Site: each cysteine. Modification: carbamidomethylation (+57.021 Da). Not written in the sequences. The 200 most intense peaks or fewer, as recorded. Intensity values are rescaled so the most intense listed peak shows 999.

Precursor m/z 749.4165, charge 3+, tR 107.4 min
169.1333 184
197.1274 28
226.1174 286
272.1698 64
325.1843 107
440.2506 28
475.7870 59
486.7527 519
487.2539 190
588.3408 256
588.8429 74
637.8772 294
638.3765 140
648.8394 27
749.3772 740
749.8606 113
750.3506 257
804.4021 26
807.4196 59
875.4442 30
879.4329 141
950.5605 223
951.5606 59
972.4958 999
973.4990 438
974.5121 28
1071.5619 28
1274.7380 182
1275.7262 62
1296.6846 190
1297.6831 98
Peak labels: 588.34 is y6, 804.40 is y8 +ES, 875.44 is y9 +A, 972.50 is y10 +P, 486.75 is y10++, 1071.56 is y11 +V, 1296.68 is y13 +PQ, 648.84 is y13++, 197.13 is b2 +PV, 440.25 is b4 +KD, 950.56 is b9, 475.79 is b9++, 1274.74 is b12 +PQV, 637.88 is b12++, 169.13 is a2, 226.12 is int(PQ), 325.18 is int(VPQ), 487.25 is y10++ iso1, 638.38 is b12++ iso1, 951.56 is b9 iso1, 973.50 is y10 iso1, 1297.68 is y13 iso1
Proposed sequence: PVKDPSKVVPQVPAESADAALK
Estimated confidence: 0.90
Runners-up: none in contention
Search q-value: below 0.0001 | Protein: Carbonic anhydrase (cynT, Q88RM9) | Location: 2-23 | Organism: Pseudomonas putida

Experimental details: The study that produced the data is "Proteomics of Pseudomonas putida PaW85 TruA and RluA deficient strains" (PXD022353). The sample derives from Pseudomonas putida KT2440. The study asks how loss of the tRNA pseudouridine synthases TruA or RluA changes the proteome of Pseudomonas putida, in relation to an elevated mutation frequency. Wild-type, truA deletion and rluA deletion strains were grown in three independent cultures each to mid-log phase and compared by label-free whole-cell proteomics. Sample conditions: strain: PaW85 (KT2440 isogenic); material: whole cells; genotype: wild type; medium: M9 glucose + casamino acids; time: mid-log phase. Cleaved with trypsin. These spectra were measured on LTQ Orbitrap XL.